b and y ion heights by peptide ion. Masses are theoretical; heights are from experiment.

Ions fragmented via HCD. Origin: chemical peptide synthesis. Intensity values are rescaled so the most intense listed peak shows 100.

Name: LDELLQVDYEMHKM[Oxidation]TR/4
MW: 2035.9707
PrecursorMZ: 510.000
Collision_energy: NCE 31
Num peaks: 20
175.12 7 y1
229.12 31 b2
276.17 2 y2
344.68 8 y5++
358.16 80 b3
410.20 13 y6++
423.20 11 y3
471.24 61 b4
474.72 14 y7++
551.30 14 y4
556.25 47 y8++
584.33 22 b5
613.77 100 y9++
663.30 71 y10++
688.36 19 y5
712.39 6 b6
727.33 11 y11++
783.87 7 y12++
819.40 12 y6
948.44 10 y7

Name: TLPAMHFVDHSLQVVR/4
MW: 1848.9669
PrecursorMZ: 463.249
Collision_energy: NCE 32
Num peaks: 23
175.12 46 y1
215.14 58 b2
274.19 20 y2
373.26 42 y3
419.75 25 y7++
446.24 27 y11+++
477.26 19 y8++
489.92 8 y12+++
501.31 84 y4
513.60 9 y13+++
514.27 4 b5
526.80 14 y9++
545.95 61 y14+++
600.33 51 y10++
614.40 73 y5
668.86 57 y11++
701.43 100 y6
734.38 37 y12++
769.90 33 y13++
838.49 38 y7
953.52 40 y8
1052.58 30 y9
1199.65 26 y10

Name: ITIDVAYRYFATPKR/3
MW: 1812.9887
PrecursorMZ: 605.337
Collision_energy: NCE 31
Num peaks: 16
175.12 13 y1
215.14 26 b2
400.27 3 y3
443.25 4 b4
501.31 2 y4
519.80 1 y8++
548.30 2 b9++
572.35 4 y5
601.33 7 y9++
636.85 25 y10++
686.38 38 y11++
719.42 1 y6
743.89 70 y12++
800.44 100 y13++
850.96 70 y14++
882.48 2 y7

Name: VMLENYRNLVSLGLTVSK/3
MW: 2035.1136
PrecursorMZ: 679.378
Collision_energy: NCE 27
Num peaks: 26
147.11 2 y1
231.12 21 b2
234.14 2 y2
333.21 1 y3
344.20 3 b3
434.26 3 y4
473.24 1 b4
510.75 7 b8++
547.34 2 y5
567.29 18 b9++
604.37 19 y6
616.83 3 b10++
643.89 2 y12++
660.34 2 b11++
717.45 5 y7
725.42 4 y13++
745.40 1 b13++
750.35 3 b6
782.45 12 y14++
804.48 39 y8
846.97 27 y15++
903.51 100 y16++
906.45 1 b7
969.03 19 y17++
1020.49 4 b8
1133.58 7 b9